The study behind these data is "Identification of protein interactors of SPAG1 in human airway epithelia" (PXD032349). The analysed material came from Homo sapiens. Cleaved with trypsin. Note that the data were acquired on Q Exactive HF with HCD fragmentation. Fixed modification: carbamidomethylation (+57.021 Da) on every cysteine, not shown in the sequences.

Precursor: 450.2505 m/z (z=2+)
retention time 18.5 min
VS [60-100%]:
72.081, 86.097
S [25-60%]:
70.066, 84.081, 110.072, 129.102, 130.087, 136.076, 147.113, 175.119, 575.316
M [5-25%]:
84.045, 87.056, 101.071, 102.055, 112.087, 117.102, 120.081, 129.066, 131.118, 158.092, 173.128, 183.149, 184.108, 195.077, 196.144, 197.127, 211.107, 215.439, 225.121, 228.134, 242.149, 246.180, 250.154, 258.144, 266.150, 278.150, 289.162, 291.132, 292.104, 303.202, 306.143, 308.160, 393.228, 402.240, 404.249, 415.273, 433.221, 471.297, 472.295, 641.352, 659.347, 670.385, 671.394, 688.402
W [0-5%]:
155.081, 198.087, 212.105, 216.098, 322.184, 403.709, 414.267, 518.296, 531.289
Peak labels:
147.113 → y1
246.180 → y2
303.202 → y3
404.249 → y4
518.296 → y5
575.316 → y6
688.402 → y7
393.228 → y8^2
212.105 → b2
129.102 → y1-H2O
130.087 → y1-NH3
670.385 → y7-H2O
195.077 → b2-NH3
308.160 → b3-NH3
87.056 → a1
184.108 → a2
198.087 → int. NT-H2O
216.098 → int. NT
258.144 → int. TGV
70.066 → imm(P)
72.081 → imm(V)
84.081 → imm(K-NH3)
86.097 → imm(L/I)
Best candidate: NPIGNTGVK (confidence 99%)
Mods: none
Calculated mass: 898.4872 Da
Error: -0.9 ppm
Share of listed intensity explained: 56%
Bond coverage: 8 of 8
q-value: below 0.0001
Protein match: NACHT, LRR and PYD domains-containing protein 2 (NLRP2, Q9NX02)
Position in protein: 878-886
Precursor neutral mass: 898.486 Da
Stretches of unproven order: none